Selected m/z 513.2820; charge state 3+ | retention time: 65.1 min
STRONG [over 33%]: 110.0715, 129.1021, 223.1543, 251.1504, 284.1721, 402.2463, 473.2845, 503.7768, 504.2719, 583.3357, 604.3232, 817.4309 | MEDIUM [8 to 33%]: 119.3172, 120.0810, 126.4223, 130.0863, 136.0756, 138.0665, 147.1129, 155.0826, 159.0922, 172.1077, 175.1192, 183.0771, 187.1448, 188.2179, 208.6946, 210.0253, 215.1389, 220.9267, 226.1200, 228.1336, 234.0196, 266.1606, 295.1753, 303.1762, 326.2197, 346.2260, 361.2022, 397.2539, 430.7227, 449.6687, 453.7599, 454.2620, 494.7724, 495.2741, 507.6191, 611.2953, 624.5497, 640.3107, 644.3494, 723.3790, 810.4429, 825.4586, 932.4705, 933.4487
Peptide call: HILNKN(deam)GGVMAVGAR
Match confidence: 95%
Modifications: deamidation on N6
Molecular formula: C65H112N22O19S
Calculated mass: 1536.8195 Da
Precursor error: +3.0 ppm
Matched intensity: 38%
Backbone bonds with an ion: 8 of 14
Organism: Homo sapiens
Order taken from the database: H1-I2, L3-K5, G7-V9, G13-A14
Fragment matches: 110.0715 is Imm-H; 175.1192 is y1; 223.1543 is a2; 228.1336 is internal AVG; 251.1504 is b2; 295.1753 is b5-17^2+; 303.1762 is y3; 346.2260 is b3-18; 361.2022 is b6^2+; 402.2463 is y4; 473.2845 is y5; 604.3232 is y6; 644.3494 is y13^2+; 817.4309 is y9; 932.4705 is y10

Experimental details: Species listed for the study: Homo sapiens and Mus musculus. Protein cleavage by trypsin. The mass spectrometer was Q Exactive.